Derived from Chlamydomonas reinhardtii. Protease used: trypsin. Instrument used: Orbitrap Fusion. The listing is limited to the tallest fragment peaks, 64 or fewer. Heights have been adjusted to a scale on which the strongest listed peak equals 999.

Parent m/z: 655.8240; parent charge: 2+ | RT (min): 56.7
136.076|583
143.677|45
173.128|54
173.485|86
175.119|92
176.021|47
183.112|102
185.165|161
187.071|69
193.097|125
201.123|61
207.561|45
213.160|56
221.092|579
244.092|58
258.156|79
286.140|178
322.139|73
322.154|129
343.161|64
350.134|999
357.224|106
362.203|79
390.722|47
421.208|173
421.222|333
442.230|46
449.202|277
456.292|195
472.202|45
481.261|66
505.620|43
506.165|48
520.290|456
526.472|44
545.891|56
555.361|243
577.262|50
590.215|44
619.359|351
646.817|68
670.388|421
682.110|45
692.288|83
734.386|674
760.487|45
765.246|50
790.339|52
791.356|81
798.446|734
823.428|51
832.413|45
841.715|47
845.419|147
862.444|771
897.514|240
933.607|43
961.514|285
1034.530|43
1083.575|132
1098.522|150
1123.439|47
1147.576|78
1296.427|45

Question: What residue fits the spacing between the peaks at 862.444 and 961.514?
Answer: The observed gap, 99.070, agrees with the residue mass of valine (V), 99.068.

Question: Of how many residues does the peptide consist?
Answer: The peptide is 11 residues long.

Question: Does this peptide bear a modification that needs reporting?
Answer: Yes. Modification list: oxidation on M10.

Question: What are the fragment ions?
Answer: y1 at 175.119 | y2 at 322.154 | y3 at 421.222 | y4 at 520.290 | y5 at 619.359 | y6 at 734.386 | y7 at 862.444 | y8 at 961.514 | y8++ at 481.261 | y10 at 1147.576 | b2 at 221.092 | b3 at 350.134 | b4 at 449.202 | b5 at 577.262 | b6 at 692.288 | b7 at 791.356 | y2-CH4SO at 258.156 | y3-CH4SO at 357.224 | y4-CH4SO at 456.292 | y5-CH4SO at 555.361 | y6-CH4SO at 670.388 | y7-CH4SO at 798.446 | y7-NH3 at 845.419 | y8-CH4SO at 897.514 | y10-CH4SO at 1083.575 | a2 at 193.097 | a3 at 322.139 | a4 at 421.208 | precursor-H2O++ at 646.817 | int. GE at 187.071 | int. QD at 244.092 | int. GEV at 286.140 | int. VQD at 343.161 | int. VQDV at 442.230 | int. EVQD at 472.202 | immonium Y at 136.076

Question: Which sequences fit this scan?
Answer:
* YGEVQDVVVM(+15.99)R [firm, 99%]

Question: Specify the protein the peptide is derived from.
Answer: RRM domain-containing protein (CHLRE_12g560300v5, A0A2K3D5I3), residues 38 to 48.

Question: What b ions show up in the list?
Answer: b2, b3, b4, b5, b6 and b7.

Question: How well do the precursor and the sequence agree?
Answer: A theoretical m/z of 655.8241 puts the error at -0.1 ppm.

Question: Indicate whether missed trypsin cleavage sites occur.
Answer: No site was missed.